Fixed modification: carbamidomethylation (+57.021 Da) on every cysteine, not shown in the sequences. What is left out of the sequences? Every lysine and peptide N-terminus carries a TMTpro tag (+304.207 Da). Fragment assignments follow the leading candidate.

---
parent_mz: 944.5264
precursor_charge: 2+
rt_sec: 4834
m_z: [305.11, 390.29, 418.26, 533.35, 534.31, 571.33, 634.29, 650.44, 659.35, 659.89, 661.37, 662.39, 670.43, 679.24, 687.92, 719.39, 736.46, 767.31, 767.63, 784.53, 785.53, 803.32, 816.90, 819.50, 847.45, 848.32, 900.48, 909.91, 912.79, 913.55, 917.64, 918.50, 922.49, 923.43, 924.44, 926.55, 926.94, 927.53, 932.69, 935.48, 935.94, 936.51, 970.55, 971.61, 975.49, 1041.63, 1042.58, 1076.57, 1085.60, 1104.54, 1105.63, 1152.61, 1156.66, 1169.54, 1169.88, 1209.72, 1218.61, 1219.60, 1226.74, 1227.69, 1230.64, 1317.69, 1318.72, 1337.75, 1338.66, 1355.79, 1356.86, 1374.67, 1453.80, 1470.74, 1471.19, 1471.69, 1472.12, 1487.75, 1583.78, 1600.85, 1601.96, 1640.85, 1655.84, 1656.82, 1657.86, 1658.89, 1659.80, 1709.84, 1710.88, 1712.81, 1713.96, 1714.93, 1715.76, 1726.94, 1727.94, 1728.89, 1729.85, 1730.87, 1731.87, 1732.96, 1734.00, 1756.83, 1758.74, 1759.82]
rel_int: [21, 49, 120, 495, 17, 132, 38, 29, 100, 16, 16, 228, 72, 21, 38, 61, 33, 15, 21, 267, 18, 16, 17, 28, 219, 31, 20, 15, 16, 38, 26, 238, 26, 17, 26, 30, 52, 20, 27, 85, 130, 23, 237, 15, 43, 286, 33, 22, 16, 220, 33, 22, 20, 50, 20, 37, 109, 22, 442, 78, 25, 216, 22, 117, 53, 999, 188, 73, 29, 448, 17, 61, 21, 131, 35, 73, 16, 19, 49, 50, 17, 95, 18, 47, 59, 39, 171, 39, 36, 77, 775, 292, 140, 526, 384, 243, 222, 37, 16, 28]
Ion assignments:
571.33 → y5
670.43 → y6 +V
784.53 → y7 +N
913.55 → y8 +E
970.55 → y9 +G
1041.63 → y10 +A
1226.74 → y12 +GQ
1355.79 → y13 +E
1470.74 → y14 +D
418.26 → b1 +L
533.35 → b2 +D
662.39 → b3 +E
719.39 → b4 +G
847.45 → b5 +Q
918.50 → b6 +A
975.49 → b7 +G
1104.54 → b8 +E
1218.61 → b9 +N
1317.69 → b10 +V
1374.67 → b11 +G
1487.75 → b12 +L
1600.85 → b13 +L
1713.96 → b14 +L
1152.61 → y11-NH3
1209.72 → y12-NH3
1337.75 → y13-H2O
1453.80 → y14-NH3
900.48 → b6-H2O
1583.78 → b13-NH3
390.29 → a1
819.50 → a5
1076.57 → a8
935.48 → prec-H2O++
534.31 → b2 M+1
785.53 → y7 M+1
848.32 → b5 M+1
971.61 → y9 M+1
1042.58 → y10 M+1
1105.63 → b8 M+1
1219.60 → b9 M+1
1227.69 → y12 M+1
1318.72 → b10 M+1
1356.86 → y13 M+1
1601.96 → b13 M+1
1714.93 → b14 M+1
Likeliest peptide: LDEGQAGENVGLLLR
Reliability: confident
Close rivals: -
PTMs: only the fixed ones; Backbone bonds with an ion: 14 of 14; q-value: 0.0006; Source protein: Elongation factor Tu (tuf, A0A291QDM5); Measured neutral mass: 1887.038 Da; Order not shown by the fragments: none

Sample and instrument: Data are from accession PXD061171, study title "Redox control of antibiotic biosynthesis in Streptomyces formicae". Taxonomy: Streptomyces formicae. Experimental condition: material: whole-cell biomass; medium: SFM agar; time: 5 days growth. Protein digestion was performed with trypsin. Mass spectrometer: Orbitrap Eclipse. Fragmentation method: CID. Low-resolution MS/MS; allow 0.5 m/z on fragment masses.